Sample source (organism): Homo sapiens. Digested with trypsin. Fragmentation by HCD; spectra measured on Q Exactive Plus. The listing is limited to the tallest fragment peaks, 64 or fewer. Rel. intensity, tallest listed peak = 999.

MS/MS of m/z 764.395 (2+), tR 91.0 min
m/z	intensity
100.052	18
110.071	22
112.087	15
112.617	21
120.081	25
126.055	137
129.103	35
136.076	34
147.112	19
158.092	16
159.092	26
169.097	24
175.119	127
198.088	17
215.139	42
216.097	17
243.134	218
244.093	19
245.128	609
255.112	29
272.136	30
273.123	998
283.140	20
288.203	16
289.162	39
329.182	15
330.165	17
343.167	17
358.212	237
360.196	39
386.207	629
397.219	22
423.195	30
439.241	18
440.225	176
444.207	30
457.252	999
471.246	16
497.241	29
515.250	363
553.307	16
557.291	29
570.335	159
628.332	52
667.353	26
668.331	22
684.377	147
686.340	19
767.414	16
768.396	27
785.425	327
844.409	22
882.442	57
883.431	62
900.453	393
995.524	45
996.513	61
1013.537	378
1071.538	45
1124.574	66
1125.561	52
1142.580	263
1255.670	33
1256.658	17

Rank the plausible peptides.
(+27.99)-PFLELDTNLPANR (0.90)

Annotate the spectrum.
112.09: immonium R-NH3; 120.08: immonium F; 126.06: b1; 158.09: y1-NH3; 169.10: int. PA; 175.12: y1; 198.09: int. TN-H2O; 215.14: int. LE-CO; 216.10: int. TN; 243.13: int. LE; 245.13: a2; 255.11: b2-H2O; 272.14: y2-NH3; 273.12: b2; 283.14: int. PAN; 289.16: y2; 329.18: int. TNL; 330.17: int. LDT; 358.21: a3; 360.20: y3; 386.21: b3; 439.24: y4-H2O; 440.23: y4-NH3; 444.21: int. LDTN; 457.25: y4; 471.25: int. LELD; 497.24: b4-H2O; 515.25: b4; 553.31: y5-NH3; 570.34: y5; 628.33: b5; 667.35: y6-NH3; 684.38: y6; 767.41: y7-H2O; 768.40: y7-NH3; 785.43: y7; 844.41: b7; 882.44: y8-H2O; 883.43: y8-NH3; 900.45: y8; 995.52: y9-H2O; 996.51: y9-NH3; 1013.54: y9; 1071.54: b9; 1124.57: y10-H2O; 1125.56: y10-NH3; 1142.58: y10; 1255.67: y11